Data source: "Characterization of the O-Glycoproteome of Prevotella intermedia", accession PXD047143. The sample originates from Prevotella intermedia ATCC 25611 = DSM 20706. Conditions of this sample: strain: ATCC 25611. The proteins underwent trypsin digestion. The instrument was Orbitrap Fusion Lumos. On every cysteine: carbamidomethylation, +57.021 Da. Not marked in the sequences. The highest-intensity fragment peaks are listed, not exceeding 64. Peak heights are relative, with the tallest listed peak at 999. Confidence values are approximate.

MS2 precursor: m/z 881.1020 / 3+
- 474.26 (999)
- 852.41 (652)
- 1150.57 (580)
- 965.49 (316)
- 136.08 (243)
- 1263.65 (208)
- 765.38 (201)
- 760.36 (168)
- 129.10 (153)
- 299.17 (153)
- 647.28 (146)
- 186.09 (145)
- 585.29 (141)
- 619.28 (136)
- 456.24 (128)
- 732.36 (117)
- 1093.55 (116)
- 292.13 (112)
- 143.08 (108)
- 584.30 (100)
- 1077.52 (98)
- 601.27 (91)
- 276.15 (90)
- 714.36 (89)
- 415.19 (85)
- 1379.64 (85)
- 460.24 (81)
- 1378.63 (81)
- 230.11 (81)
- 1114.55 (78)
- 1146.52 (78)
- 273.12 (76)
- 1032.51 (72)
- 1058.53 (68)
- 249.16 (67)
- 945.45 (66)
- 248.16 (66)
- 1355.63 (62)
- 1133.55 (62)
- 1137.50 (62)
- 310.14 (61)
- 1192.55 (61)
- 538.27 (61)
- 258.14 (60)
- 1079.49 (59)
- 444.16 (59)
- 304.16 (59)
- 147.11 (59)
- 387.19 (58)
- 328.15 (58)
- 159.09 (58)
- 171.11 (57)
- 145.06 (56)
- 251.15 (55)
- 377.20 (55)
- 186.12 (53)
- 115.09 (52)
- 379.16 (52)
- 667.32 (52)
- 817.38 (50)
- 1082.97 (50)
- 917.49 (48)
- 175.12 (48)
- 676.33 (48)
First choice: AASGQGFIGKDCSVIGQLSYQPTEK
How sure: 50%
Next best: AASGQGFIGKDCSVIGQISYQPTEK 50%
The I/L forms fit the peaks equally well.
Observed mass: 2640.284 Da
Matched peaks (top candidate): 147.11 is y_1 +K | 276.15 is y_2 +E | 377.20 is y_3 +T | 474.26 is y_4 +P | 765.38 is y_6 +YQ | 852.41 is y_7 +S | 965.49 is y_8 +L | 1093.55 is y_9 +Q | 1150.57 is y_10 +G | 1263.65 is y_11 +I | 143.08 is b_2 +AA | 230.11 is b_3 +S | 415.19 is b_5 +GQ | 619.28 is b_7 +GF | 732.36 is b_8 +I | 917.49 is b_10 +GK | 1032.51 is b_11 +D | 1378.63 is b_14 +CSV | 129.10 is y_1-H2O | 258.14 is y_2-H2O | 456.24 is y_4-H2O | 584.30 is y_5-H2O | 585.29 is y_5-NH3 | 538.27 is y_9-H2O 2+ | 1133.55 is y_10-NH3 | 601.27 is b_7-H2O | 714.36 is b_8-H2O | 115.09 is a_2 | 145.06 is internal SG | 171.11 is internal IG | 186.09 is internal GQ | 186.12 is internal GK | 273.12 is internal SGQ | 292.13 is internal YQ | 299.17 is internal IGQ | 310.14 is internal PTE-H2O | 328.15 is internal PTE | 379.16 is internal SYQ | 136.08 is Y immonium | 1379.64 is b_14 iso1